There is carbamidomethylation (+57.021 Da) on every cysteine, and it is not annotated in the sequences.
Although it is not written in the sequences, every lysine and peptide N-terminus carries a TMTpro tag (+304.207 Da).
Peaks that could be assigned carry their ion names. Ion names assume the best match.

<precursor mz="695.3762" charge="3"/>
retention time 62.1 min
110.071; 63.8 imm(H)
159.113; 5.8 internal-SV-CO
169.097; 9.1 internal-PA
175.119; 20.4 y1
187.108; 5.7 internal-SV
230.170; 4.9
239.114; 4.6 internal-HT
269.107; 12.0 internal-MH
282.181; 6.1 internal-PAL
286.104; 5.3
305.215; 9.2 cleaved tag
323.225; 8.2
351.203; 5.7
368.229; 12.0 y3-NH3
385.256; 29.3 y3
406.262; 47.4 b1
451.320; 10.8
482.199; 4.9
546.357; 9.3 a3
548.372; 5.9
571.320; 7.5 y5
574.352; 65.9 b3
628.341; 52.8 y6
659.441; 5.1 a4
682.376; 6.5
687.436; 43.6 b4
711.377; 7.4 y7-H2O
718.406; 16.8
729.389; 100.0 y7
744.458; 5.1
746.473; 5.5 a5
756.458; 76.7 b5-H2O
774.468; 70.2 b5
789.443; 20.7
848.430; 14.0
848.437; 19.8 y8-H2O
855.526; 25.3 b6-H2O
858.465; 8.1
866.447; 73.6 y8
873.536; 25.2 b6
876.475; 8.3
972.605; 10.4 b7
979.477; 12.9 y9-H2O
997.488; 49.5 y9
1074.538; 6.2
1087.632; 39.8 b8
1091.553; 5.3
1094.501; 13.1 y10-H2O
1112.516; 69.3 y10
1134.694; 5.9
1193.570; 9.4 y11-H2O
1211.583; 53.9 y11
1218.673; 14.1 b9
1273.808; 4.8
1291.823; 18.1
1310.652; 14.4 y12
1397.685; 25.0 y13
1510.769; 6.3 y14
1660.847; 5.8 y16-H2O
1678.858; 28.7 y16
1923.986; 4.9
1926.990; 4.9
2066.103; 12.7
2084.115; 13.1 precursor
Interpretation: TPALSVVDMHTGGEPLR (confidence 0.99)
Mods: only the fixed ones | Chemical formula: C84[13C]7H151N23[15N]2O28S | Matched intensity: 86% | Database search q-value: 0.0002 | Protein: trans-L-3-hydroxyproline dehydratase (L3hypdh, A6HC29) | Protein's organism: Rattus norvegicus | Measured neutral mass: 2083.107 Da | Order taken from the database: P2-A3, G13-E14, P15-L16

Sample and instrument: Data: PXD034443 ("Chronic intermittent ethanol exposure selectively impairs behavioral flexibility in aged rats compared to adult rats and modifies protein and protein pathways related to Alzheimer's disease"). The sample analysed here came from Rattus norvegicus. Digestion: trypsin. The experiment used Q Exactive HF as its mass spectrometer.